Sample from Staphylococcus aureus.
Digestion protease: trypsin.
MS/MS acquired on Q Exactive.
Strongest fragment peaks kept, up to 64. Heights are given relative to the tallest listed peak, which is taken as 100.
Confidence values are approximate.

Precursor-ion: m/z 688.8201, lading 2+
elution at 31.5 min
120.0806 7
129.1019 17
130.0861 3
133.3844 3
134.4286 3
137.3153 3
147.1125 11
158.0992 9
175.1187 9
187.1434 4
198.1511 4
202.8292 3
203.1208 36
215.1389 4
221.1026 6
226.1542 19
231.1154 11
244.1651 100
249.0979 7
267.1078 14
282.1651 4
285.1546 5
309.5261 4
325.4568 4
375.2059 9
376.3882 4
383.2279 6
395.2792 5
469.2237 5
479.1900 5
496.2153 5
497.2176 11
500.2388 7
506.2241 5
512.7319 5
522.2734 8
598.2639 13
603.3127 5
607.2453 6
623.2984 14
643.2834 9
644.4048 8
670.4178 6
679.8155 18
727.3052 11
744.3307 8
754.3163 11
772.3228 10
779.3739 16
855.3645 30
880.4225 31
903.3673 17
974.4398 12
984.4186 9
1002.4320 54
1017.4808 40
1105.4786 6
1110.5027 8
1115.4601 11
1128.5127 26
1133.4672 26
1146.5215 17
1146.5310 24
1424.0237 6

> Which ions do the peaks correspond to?
147.1125 -> y1, 244.1651 -> y2, 375.2059 -> y3, 522.2734 -> y4, 779.3739 -> y6, 880.4225 -> y7, 1017.4808 -> y8, 1146.5215 -> y9, 623.2984 -> y10^2, 231.1154 -> b2, 497.2176 -> b4, 598.2639 -> b5, 727.3052 -> b6, 855.3645 -> b7, 1002.4320 -> b8, 1133.4672 -> b9, 129.1019 -> y1-H2O, 130.0861 -> y1-NH3, 226.1542 -> y2-H2O, 500.2388 -> y8-H2O^2, 1128.5127 -> y9-H2O, 984.4186 -> b8-H2O, 1115.4601 -> b9-H2O, 203.1208 -> a2, 469.2237 -> a4, 974.4398 -> a8, 1105.4786 -> a9, 679.8155 -> prec-H2O^2, 249.0979 -> internal-EH-H2O, 267.1078 -> internal-EH, 496.2153 -> internal-HTEQ, 506.2241 -> internal-TEQF, 120.0806 -> imm(F)

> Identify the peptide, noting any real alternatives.
1. MVEHTEQFMPK: very high, 99%

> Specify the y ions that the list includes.
y1, y2, y3, y4, y6, y7, y8, y9 and y10.

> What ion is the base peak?
What appears at m/z 244.1651 is y2, namely the last 2 residues (PK), charge 1+.

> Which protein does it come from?
Queuine tRNA-ribosyltransferase (tgt, P66904), residues 231 to 241.

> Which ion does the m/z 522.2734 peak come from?
Assignment for m/z 522.2734: y4, i.e. the last 4 residues (FMPK), charge 1+.